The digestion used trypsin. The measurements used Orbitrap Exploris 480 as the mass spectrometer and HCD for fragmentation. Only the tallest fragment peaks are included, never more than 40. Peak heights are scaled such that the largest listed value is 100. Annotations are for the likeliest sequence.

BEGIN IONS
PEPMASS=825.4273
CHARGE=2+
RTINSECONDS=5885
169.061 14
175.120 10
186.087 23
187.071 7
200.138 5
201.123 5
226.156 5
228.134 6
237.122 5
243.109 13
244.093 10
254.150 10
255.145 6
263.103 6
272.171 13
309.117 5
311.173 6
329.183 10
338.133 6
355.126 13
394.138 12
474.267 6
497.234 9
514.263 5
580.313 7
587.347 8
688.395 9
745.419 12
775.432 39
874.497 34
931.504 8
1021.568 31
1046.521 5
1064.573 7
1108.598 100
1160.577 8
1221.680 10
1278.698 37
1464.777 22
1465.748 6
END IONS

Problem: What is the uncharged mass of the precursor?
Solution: 1648.840 Da. Working: subtract the proton mass 1.00728 from the m/z, then multiply by 2.

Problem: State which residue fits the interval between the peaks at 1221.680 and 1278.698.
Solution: Gap of 57.018 observed, consistent with residue mass 57.021 for glycine (G).

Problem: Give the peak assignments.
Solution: 175.120 [y1], 272.171 [y2], 474.267 [y4], 587.347 [y5], 688.395 [y6], 775.432 [y7], 874.497 [y8], 1021.568 [y9], 1108.598 [y10], 1221.680 [y11], 1278.698 [y12], 1464.777 [y14], 186.087 [b2], 243.109 [b3], 255.145 [y2-NH3], 169.061 [b2-NH3], 355.126 [b4-NH3], 187.071 [GE internal], 201.123 [IS internal], 244.093 [GEG internal]

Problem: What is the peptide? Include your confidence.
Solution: GQGEGISFVSTLTTPR
Confidence: firm, 99%
Also possible: nothing close